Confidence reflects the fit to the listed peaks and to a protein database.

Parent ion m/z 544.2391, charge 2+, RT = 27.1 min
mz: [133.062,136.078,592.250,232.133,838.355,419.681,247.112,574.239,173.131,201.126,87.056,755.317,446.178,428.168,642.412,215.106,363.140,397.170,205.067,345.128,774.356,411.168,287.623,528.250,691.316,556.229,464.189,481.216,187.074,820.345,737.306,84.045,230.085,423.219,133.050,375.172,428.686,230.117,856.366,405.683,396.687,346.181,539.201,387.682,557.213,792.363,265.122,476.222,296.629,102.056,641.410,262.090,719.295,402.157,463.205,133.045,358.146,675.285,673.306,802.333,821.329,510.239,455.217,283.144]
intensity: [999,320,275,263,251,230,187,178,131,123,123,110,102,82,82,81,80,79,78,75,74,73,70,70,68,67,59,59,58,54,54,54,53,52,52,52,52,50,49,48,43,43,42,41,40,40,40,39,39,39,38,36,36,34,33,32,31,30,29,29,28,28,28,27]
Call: M(+15.99)GGTTQYTVN
Conf.: near certain
Mods: oxidation on M1; Molecular formula: C44H70N12O18S; Calculated mass: 1086.4652 Da; Precursor mass error: -1.4 ppm; Cleavages seen: 8 of 9; Cleavage: one end was not made by the enzyme
Fragment ions:
84.05 imm. Q-NH3
87.06 imm. N
133.06 y(1)
136.08 imm. Y
173.13 internal TV-CO
201.13 internal TV
205.07 b(2)
215.11 y(2)-NH3
230.12 internal TQ
232.13 y(2)
247.11 internal YT-H2O
262.09 b(3)
265.12 internal YT
345.13 b(4)-H2O
363.14 b(4)
446.18 b(5)-H2O
464.19 b(5)
528.25 b(6)-CH4SO
574.24 b(6)-H2O
592.25 b(6)
691.32 b(7)-CH4SO
737.31 b(7)-H2O
755.32 b(7)
792.36 b(8)-CH4SO
838.36 b(8)-H2O
856.37 b(8)

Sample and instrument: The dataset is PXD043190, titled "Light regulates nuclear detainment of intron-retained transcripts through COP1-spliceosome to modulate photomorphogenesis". The sample comes from Arabidopsis thaliana. Recorded for this sample: genotype: DCS1 overexpression (YFP tag); treatment: immunoprecipitation bait DCS1 (YFP tag). For digestion, trypsin was used. Instrument: Orbitrap Fusion, HCD.